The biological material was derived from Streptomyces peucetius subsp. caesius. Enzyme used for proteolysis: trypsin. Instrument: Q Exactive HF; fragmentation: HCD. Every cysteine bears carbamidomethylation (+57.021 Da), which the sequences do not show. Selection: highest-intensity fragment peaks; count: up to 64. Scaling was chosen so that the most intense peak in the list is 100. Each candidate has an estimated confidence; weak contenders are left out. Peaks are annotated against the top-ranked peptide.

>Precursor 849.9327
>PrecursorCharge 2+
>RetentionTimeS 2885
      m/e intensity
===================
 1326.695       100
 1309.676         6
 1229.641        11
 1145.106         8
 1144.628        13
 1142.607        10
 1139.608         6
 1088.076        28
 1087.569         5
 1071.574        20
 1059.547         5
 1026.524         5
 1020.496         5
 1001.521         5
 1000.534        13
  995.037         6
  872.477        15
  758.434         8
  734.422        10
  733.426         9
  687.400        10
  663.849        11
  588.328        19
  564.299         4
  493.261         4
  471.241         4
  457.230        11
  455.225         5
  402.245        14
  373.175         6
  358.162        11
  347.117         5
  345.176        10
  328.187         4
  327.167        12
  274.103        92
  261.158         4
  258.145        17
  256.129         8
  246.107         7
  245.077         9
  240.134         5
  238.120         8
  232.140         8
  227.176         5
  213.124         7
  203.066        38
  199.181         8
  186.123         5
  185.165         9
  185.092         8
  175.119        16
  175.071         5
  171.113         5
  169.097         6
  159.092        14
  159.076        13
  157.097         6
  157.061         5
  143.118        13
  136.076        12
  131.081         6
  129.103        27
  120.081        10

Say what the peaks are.
y1 +R (175.119); y2 +G (232.140); y4 +GL (402.245); y5 +W (588.328); y6 +V (687.400); y7 +A (758.434); y8 +N (872.477); y9 +Q (1000.534); y10 +A (1071.574); y11 +A (1142.607); y12 +S (1229.641); y13 +P (1326.695); y13²⁺ (663.849); b2 +SD (203.066); b3 +A (274.103); b4 +V (373.175); y13-NH3 (1309.676); a2 (175.071); a3 (246.107); a4 (345.176); internal SA-CO (131.081); internal AV-CO (143.118); internal PS-CO (157.097); internal SA (159.076); internal AV (171.113); internal PS (185.092); internal PSA-H2O (238.120); internal PSA (256.129); internal PSAA (327.167); internal PSAAQ (455.225); imm. W (159.092)

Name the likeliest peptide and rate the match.
SDAVPSAAQNAVWGLGR
Reliability: 99%

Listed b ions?
b2, b3 and b4.